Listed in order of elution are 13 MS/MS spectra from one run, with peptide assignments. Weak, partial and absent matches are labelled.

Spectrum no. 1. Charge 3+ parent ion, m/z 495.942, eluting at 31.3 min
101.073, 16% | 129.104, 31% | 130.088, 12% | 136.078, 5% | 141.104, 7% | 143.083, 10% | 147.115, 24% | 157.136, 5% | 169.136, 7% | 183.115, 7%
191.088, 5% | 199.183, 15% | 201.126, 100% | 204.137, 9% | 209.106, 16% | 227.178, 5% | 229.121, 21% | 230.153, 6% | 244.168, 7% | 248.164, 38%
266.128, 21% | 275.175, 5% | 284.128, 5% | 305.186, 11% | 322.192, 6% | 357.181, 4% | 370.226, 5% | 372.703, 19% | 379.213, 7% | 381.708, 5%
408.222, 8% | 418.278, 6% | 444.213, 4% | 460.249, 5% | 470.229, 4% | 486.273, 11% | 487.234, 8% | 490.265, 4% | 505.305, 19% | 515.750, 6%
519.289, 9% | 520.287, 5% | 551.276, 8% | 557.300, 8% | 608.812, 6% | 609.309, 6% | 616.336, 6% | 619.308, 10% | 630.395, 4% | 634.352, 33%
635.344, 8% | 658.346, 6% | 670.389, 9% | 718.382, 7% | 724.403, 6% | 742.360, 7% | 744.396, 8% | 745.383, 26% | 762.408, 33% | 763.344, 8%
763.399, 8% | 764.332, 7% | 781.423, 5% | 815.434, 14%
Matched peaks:
ion	m/z
y1 +K	147.115
y2 +Q	275.175
y4 +NT	490.265
y5 +E	619.308
y6 +V	718.382
y7 +P	815.434
y7^2	408.222
b5	557.300
b6 +I	670.389
y1-H2O	129.104
y1-NH3	130.088
y9-H2O^2	520.287
a2	157.136
imm Q	101.073
Candidates, best first:
#1 IADKEIPVENTQK picked at isotope +1 [90%]
Mods: none; Intensity explained: 21%; Precursor neutral mass: 1484.804 Da (M+1 peak)

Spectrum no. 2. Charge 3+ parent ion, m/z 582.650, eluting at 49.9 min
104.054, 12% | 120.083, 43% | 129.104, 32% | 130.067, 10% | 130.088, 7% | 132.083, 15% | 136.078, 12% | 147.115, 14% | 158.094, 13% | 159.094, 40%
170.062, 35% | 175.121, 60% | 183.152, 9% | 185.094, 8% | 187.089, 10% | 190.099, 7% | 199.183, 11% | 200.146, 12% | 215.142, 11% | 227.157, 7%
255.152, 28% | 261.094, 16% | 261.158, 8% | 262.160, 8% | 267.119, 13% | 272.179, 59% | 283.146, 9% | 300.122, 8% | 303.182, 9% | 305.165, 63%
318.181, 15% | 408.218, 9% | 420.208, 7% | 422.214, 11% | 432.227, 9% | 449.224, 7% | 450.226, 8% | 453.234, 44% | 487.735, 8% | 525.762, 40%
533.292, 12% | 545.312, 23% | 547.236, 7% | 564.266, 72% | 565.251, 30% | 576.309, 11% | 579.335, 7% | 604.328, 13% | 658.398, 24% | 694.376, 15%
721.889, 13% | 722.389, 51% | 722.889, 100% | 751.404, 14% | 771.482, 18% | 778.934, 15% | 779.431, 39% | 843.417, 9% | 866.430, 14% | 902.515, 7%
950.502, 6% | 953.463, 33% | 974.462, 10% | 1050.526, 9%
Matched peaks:
ion	m/z
y1 +R	175.121
y2 +Q	303.182
y3 +E	432.227
y4 +L	545.312
y5 +L	658.398
y6 +I	771.482
y7 +M	902.515
b8	843.417
b8^2	422.214
b9 +M	974.462
b9^2	487.735
b13^2	721.889
y1-NH3	158.094
b6-NH3^2	283.146
parent-H2O^3	576.309
imm M	104.054
imm F	120.083
b13^2+i	722.389
Candidates, best first:
#1 KGTHGTNFMILLEQR picked at isotope +1 [99%]
Mods: none; Intensity explained: 26%; Precursor neutral mass: 1744.928 Da (M+1 peak)

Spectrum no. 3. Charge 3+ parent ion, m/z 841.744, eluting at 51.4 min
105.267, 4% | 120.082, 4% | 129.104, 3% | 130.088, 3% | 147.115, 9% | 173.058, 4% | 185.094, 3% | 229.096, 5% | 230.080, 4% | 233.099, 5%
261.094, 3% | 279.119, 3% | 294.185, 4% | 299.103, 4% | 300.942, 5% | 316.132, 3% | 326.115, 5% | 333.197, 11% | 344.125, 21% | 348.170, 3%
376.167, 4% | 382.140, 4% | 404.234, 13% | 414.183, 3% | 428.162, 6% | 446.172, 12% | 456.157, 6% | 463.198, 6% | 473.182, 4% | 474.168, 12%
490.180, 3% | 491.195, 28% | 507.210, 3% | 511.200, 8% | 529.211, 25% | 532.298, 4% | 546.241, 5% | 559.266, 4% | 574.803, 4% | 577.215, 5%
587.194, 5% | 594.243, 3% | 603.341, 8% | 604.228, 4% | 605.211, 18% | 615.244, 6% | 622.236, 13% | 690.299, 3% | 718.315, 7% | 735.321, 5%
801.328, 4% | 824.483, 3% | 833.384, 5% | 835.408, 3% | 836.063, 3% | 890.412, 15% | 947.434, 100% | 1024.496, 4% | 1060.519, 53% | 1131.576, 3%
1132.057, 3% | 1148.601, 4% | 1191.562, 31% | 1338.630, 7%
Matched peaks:
ion	m/z
y1 +K	147.115
y2 +F	294.185
y9	1148.601
y9^2	574.803
y17^2	1024.496
b2 +EM	261.094
y1-H2O	129.104
y1-NH3	130.088
y9-NH3	1131.576
a2	233.099
parent-H2O^3	835.408
imm F	120.082
Candidates, best first:
#1 EMTLNDGHTFVEPEKIEEEFK picked at isotope +1 [80%]
Precursor neutral mass: 2522.210 Da (M+1 peak)

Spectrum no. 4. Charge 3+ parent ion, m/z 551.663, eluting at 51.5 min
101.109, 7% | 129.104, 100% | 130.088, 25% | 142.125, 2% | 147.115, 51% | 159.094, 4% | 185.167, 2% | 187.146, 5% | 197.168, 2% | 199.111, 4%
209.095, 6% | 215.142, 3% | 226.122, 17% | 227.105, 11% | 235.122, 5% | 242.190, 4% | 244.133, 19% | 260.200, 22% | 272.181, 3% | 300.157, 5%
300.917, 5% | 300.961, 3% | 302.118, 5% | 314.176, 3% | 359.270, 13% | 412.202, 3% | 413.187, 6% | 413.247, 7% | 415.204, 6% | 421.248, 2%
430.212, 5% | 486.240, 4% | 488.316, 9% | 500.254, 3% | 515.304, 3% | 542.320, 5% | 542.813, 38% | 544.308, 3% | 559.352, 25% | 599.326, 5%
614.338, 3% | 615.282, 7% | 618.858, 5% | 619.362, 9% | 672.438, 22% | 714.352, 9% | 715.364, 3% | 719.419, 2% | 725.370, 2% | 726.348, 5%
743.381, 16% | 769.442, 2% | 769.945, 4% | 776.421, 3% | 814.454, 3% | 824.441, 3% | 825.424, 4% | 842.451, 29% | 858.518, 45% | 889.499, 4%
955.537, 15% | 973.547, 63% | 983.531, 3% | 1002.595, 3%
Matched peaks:
ion	m/z
y1 +K	147.115
y8	776.421
y10 +LI	1002.595
y12^2 +PH	618.858
y15^2 +TSL	769.442
b2 +IT	215.142
y1-H2O	129.104
y1-NH3	130.088
y5-H2O^2	244.133
a2	187.146
imm K	101.109
y12^2+i	619.362
y15^2+i	769.945
Candidates, best first:
#1 ITSLPHLIGITAASEK picked at isotope +2 [65%]
Precursor neutral mass: 1651.967 Da (M+2 peak)

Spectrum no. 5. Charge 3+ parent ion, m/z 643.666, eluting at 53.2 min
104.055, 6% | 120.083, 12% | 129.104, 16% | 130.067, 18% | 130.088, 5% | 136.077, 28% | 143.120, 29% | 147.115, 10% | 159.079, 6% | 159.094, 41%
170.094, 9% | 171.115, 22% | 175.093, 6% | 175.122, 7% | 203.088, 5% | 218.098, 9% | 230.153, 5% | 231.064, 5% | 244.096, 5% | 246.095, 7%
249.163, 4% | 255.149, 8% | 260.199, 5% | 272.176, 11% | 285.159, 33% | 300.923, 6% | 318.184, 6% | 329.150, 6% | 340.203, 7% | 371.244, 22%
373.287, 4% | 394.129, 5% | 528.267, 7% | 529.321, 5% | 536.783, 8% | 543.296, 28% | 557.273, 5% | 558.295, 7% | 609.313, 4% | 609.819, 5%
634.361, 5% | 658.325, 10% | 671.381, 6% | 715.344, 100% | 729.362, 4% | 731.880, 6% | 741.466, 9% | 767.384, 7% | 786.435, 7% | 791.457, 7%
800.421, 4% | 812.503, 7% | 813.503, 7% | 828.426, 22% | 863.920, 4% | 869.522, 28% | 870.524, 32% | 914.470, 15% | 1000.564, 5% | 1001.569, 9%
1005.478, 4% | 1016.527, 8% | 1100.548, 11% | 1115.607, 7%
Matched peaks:
ion	m/z
y1 +R	175.122
y2 +P	272.176
y3 +V	371.244
y5 +GD	543.296
y6 +D	658.325
y7 +G	715.344
y8 +L	828.426
b2 +TK	230.153
b5 +NDV	558.295
b6 +L	671.381
b7 +E	800.421
b8 +N	914.470
b9 +W	1100.548
y2-NH3	255.149
internal NDV	329.150
imm W	159.094
Candidates, best first:
#1 TKNDVLENWLGDGDVPR picked at isotope +1 [65%]
#2 TKNDVLENWLGDGN[+0.9840]VPR picked at isotope +1 [25%]
Precursor neutral mass: 1927.976 Da (M+1 peak)

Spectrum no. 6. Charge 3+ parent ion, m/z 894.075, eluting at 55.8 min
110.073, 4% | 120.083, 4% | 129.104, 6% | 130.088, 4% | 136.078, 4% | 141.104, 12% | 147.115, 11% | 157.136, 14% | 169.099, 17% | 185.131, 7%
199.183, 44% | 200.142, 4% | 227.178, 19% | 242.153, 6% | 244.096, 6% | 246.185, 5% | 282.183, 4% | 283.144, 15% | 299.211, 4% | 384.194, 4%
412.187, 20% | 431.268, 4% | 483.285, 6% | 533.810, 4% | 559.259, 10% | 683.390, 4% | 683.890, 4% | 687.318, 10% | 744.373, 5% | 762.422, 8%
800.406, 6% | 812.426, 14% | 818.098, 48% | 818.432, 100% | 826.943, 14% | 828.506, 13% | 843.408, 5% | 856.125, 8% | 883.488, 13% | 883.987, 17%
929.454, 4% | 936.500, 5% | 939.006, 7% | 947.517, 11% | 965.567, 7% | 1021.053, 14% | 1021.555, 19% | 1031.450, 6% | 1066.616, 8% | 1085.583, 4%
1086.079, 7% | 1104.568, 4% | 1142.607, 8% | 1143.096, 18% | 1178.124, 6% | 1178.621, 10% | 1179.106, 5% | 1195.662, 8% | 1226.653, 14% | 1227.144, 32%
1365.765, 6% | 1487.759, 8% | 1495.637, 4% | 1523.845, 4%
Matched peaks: no assignments
Candidates, best first: not identified
Precursor neutral mass: 2679.203 Da

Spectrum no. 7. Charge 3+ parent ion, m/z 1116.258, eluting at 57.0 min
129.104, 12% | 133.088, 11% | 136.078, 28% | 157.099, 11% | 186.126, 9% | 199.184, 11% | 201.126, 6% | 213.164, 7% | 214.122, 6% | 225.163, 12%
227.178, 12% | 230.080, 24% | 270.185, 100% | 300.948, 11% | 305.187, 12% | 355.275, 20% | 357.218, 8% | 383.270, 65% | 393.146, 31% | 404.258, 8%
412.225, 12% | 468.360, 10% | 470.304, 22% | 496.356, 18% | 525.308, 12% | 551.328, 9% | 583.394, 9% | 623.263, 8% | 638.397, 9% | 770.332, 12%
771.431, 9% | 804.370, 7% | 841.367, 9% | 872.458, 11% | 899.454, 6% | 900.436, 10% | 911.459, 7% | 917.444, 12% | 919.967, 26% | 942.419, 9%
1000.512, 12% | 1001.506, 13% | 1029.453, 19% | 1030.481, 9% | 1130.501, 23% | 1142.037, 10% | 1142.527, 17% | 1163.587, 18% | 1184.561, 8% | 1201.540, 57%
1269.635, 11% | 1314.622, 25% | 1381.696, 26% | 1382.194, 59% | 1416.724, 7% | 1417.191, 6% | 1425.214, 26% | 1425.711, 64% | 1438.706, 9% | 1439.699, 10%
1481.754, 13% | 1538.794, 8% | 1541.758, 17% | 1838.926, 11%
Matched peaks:
ion	m/z
y3 +GTK	305.187
y4 +V	404.258
y5 +F	551.328
y8 +TGY	872.458
y9 +Q	1000.512
y10 +Y	1163.587
y20^2	1184.561
y22^2 +GL	1269.635
y24^2 +PQ	1382.194
y25^2 +S	1425.711
y27^2 +LI	1538.794
b2 +GV	157.099
b3 +L	270.185
b4 +L	383.270
b5 +I	496.356
b6 +S	583.394
y25-H2O^2	1416.724
y25-NH3^2	1417.191
a2	129.104
a4	355.275
a5	468.360
internal LL-CO	199.184
internal IS	201.126
internal VL	213.164
internal LL	227.178
internal ND	230.080
imm Y	136.078
Candidates, best first:
#1 GVLLISPQGLQAENDKYQN[+0.9840]IYQTGYFVGTK picked at isotope +1 [35%]
#2 GVLLISPQGLQAEN[+0.9840]DKYQNIYQTGYFVGTK picked at isotope +1 [20%]
#3 GVLLISPQGLQAENDKYQNIYQTGYFVGTK picked at isotope +2 [15%]
#4 GVLLISPQGLQAENDKYQ[+0.9840]NIYQTGYFVGTK picked at isotope +1 [10%]
Precursor neutral mass: 3345.752 Da (M+1 peak)

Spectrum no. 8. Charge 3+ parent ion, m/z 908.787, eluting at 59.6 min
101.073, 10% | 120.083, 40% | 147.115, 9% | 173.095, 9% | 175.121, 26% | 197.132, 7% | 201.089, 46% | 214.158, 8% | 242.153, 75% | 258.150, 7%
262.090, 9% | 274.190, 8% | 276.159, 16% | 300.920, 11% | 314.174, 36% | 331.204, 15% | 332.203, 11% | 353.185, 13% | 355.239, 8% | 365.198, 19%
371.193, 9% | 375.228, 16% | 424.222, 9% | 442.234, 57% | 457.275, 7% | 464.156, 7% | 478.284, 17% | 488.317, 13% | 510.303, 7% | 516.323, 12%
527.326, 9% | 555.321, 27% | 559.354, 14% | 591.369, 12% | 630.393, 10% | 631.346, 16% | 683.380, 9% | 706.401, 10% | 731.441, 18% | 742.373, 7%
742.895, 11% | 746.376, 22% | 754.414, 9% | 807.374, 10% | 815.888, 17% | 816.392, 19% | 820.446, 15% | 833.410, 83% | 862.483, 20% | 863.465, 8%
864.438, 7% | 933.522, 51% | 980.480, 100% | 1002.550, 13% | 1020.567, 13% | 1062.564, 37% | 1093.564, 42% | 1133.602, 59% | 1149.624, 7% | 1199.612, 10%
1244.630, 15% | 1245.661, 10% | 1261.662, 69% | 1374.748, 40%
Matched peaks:
ion	m/z
y1 +R	175.121
y2 +V	274.190
y4 +EL	516.323
y5 +D	631.346
y6 +D	746.376
y7 +S	833.410
y8 +F	980.480
y9 +L	1093.564
b3 +INH	365.198
b4 +L	478.284
b5 +L	591.369
b6 +D	706.401
b7 +N	820.446
b8 +L	933.522
b9 +S	1020.567
b13^2	742.373
b14^2 +M[+15.9949]	815.888
y7-NH3	816.392
b9-H2O	1002.550
b10-H2O	1149.624
b14-NH3^2	807.374
imm F	120.083
Candidates, best first:
#1 INHLLDNLSFSDNM[+15.9949]LFSDDELVR picked at isotope +1 [99%]
Mods: oxidation on M14; Intensity explained: 41%; Precursor neutral mass: 2723.339 Da (M+1 peak)

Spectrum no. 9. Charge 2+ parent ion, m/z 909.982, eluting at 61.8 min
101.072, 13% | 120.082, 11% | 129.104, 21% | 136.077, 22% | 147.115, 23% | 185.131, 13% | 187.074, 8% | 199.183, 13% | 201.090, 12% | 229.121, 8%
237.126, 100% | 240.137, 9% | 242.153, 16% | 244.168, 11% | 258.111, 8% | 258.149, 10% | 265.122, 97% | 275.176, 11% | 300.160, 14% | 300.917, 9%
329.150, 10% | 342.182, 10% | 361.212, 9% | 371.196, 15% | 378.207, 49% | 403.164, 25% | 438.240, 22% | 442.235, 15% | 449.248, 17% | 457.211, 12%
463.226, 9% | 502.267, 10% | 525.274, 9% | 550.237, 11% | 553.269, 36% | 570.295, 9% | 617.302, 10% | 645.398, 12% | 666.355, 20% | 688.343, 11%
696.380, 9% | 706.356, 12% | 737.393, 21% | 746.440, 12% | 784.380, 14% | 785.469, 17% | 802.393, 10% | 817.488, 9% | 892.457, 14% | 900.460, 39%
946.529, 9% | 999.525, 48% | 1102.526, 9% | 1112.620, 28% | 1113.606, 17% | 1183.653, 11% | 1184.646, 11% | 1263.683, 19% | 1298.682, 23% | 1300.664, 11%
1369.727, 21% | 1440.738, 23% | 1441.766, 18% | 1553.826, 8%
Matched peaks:
ion	m/z
y1 +K	147.115
y2 +Q	275.176
y3 +Y	438.240
y4 +D	553.269
y5 +L	666.355
y6 +A	737.393
y7 +Y	900.460
y8 +V	999.525
y9 +I	1112.620
y10 +A	1183.653
y11 +D	1298.682
y12 +A	1369.727
b2 +TY	265.122
b3 +L	378.207
b4 +A	449.248
b7 +ADA	706.356
y1-H2O	129.104
y2-NH3	258.149
b6-H2O	617.302
b7-H2O	688.343
a2	237.126
internal LA	185.131
internal AD	187.074
internal LD	229.121
internal AAD	258.111
internal DAI	300.160
internal AADA	329.150
internal LAAD	371.196
internal YALD	463.226
imm Q	101.072
imm Y	136.077
y10+i	1184.646
Candidates, best first:
#1 TYLAADAIVYALDYQK picked at isotope +1 [99%]
Mods: none; Intensity explained: 65%; Precursor neutral mass: 1817.949 Da (M+1 peak)

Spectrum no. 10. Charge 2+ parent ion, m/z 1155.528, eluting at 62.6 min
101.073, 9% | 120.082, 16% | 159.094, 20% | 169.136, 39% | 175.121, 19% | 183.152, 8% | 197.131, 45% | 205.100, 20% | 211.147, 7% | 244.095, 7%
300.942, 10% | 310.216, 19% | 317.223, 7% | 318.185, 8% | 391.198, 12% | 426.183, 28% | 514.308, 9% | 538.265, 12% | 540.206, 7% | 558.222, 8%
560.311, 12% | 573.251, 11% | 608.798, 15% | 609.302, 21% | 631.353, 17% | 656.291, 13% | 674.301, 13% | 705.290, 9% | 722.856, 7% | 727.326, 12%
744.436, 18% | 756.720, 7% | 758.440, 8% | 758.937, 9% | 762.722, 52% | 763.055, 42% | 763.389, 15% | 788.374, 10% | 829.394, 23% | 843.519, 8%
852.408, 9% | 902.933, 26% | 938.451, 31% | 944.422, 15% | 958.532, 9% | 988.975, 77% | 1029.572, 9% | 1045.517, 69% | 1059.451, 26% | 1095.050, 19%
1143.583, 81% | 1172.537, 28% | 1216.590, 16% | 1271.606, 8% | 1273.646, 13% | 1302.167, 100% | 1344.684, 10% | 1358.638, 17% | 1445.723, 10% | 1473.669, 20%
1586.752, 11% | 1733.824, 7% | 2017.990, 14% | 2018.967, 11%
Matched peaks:
ion	m/z
y1 +R	175.121
y3 +TD	391.198
y4 +F	538.265
y5 +A	609.302
y7 +GY	829.394
y8 +N[+0.9840]	944.422
y9 +D	1059.451
y10 +I	1172.537
y11 +V	1271.606
y12 +S	1358.638
y13 +D	1473.669
y14 +L	1586.752
y15 +F	1733.824
b6-H2O	558.222
b7-H2O	705.290
imm Q	101.073
imm F	120.082
Candidates, best first:
#1 SSQDGTFLDSVIDN[+0.9840]GYAFTDR picked at isotope +1 [75%]
Precursor neutral mass: 2309.041 Da (M+1 peak)

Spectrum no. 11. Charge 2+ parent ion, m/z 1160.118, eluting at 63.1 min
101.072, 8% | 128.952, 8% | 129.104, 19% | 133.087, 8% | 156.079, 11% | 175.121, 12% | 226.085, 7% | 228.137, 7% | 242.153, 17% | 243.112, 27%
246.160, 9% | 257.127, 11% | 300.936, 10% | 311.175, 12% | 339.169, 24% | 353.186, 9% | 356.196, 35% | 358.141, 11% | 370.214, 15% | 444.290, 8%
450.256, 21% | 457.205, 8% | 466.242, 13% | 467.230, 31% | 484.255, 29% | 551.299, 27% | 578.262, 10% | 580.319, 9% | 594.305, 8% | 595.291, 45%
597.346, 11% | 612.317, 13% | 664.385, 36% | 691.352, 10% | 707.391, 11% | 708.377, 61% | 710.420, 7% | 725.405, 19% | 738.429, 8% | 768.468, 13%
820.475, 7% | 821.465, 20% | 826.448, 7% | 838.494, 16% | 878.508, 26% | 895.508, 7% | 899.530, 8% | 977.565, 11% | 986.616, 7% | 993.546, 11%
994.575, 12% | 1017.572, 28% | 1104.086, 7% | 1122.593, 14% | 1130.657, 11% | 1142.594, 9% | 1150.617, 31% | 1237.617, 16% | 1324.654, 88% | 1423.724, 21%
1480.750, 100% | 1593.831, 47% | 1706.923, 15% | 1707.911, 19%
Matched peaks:
ion	m/z
y1 +R	175.121
y2 +A	246.160
y4 +GF	450.256
y5 +T	551.299
y6 +L	664.385
y8 +TI	878.508
y9 +D	993.546
y10 +E	1122.593
y11 +D	1237.617
y12 +S	1324.654
y13 +V	1423.724
y14 +G	1480.750
y15 +L	1593.831
y16 +L	1706.923
b2 +QN	243.112
b3 +L	356.196
b4 +Q	484.255
b5 +Q	612.317
b6 +L	725.405
b7 +L	838.494
b8 +G	895.508
b9 +V	994.575
b2-NH3	226.085
b3-NH3	339.169
b4-H2O	466.242
b4-NH3	467.230
b5-H2O	594.305
b5-NH3	595.291
b6-H2O	707.391
b6-NH3	708.377
b7-H2O	820.475
b7-NH3	821.465
b9-NH3	977.565
a1	101.072
parent-H2O^2	1150.617
internal NL	228.137
internal LQ	242.153
internal QQ	257.127
internal LQQ	370.214
Candidates, best first:
#1 QNLQQLLGVSDEDTILTGFAR picked at isotope +1 [99%]
Mods: none; Intensity explained: 78%; Precursor neutral mass: 2318.221 Da (M+1 peak)

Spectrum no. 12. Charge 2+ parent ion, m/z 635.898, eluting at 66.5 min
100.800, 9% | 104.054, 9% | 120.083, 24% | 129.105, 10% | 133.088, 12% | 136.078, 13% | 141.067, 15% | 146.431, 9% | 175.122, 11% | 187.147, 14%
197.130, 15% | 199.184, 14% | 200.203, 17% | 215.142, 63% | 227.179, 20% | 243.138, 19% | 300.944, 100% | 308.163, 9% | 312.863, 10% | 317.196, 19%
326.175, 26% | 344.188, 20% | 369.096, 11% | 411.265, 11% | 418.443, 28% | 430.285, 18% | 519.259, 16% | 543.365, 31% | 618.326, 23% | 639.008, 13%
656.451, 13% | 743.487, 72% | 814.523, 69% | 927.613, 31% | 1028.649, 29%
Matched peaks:
ion	m/z
y1 +R	175.122
y3 +AA	317.196
y4 +L	430.285
y5 +I	543.365
y6 +L	656.451
y7 +S	743.487
y8 +A	814.523
y9 +L	927.613
y10 +T	1028.649
b2 +EL	243.138
b3 +T	344.188
b3-H2O	326.175
a2	215.142
internal LI-CO	199.184
internal LI	227.179
Candidates, best first:
#1 ELTLASLILAAR [99%]
Mods: none; Intensity explained: 55%; Precursor neutral mass: 1269.781 Da

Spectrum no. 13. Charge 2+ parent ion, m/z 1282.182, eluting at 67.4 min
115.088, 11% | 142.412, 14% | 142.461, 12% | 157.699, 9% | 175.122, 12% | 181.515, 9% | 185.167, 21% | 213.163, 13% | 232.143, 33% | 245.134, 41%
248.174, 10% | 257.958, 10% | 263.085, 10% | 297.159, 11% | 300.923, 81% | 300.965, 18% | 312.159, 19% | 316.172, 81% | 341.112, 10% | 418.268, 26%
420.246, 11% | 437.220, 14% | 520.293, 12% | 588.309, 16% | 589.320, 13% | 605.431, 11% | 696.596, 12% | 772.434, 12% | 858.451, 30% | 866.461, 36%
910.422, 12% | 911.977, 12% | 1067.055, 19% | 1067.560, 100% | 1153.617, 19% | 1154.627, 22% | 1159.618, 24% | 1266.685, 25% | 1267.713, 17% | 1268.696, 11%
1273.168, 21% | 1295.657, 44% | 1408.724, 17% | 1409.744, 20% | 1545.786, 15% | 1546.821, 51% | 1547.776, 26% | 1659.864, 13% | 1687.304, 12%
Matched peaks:
ion	m/z
y1 +R	175.122
y4 +TPF	520.293
y7 +AFQ	866.461
y11	1295.657
y12 +L	1408.724
y13 +H	1545.786
y18^2	1067.055
b2 +LM	245.134
b3 +A	316.172
b10	1153.617
internal PVD	312.159
internal PVDYL	588.309
y18^2+i	1067.560
b10+i	1154.627
Candidates, best first:
#1 LMALPVDYLHLSLNDAFQTPFR picked at isotope +2 [90%]
Mods: none; Intensity explained: 41%; Precursor neutral mass: 2562.349 Da (M+2 peak)

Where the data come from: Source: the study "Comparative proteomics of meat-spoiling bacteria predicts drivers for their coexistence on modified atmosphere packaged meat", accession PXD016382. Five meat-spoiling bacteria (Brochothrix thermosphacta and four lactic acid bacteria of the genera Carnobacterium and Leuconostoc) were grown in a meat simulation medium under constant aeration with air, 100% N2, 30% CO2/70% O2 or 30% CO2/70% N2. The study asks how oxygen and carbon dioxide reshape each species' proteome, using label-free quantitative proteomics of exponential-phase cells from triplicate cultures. Conditions of this sample: material: bacterial cells; medium: meat simulation medium; time: exponential growth phase. Digestion was done with trypsin. Instrument: Q Exactive HF-X; fragmentation: HCD.